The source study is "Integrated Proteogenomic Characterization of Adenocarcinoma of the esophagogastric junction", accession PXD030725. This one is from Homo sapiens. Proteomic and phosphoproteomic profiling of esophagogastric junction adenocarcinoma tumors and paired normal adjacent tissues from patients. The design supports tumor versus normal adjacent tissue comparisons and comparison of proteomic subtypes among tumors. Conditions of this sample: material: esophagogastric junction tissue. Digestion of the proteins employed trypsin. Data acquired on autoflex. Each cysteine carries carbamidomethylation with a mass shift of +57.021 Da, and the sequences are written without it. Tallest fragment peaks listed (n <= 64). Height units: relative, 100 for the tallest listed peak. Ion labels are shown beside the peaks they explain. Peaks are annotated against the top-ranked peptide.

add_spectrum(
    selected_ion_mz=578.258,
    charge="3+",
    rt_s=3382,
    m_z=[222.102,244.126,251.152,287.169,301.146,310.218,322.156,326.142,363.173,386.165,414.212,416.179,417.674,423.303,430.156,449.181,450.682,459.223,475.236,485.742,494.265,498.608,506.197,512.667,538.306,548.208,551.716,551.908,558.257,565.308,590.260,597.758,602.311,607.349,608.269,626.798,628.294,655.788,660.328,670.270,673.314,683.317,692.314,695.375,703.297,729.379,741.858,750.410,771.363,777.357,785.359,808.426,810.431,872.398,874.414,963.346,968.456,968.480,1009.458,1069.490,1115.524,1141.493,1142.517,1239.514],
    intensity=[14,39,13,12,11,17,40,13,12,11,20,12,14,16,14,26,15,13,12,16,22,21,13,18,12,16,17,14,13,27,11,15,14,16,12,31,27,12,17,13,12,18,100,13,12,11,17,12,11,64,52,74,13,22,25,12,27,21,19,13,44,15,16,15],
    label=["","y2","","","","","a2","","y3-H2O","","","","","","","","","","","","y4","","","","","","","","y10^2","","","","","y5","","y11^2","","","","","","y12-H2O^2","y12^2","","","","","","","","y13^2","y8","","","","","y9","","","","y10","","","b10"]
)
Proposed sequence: YWMHFCGGSLIHPQ (prob. 0.99)
PTMs: only the fixed ones
Chemical formula: C80H109N21O19S2
Observed mass: 1731.752 Da
Cleavage: one end was not made by the enzyme
Order not fixed by the main ion series: G7-S9, I11-H12, P13-Q14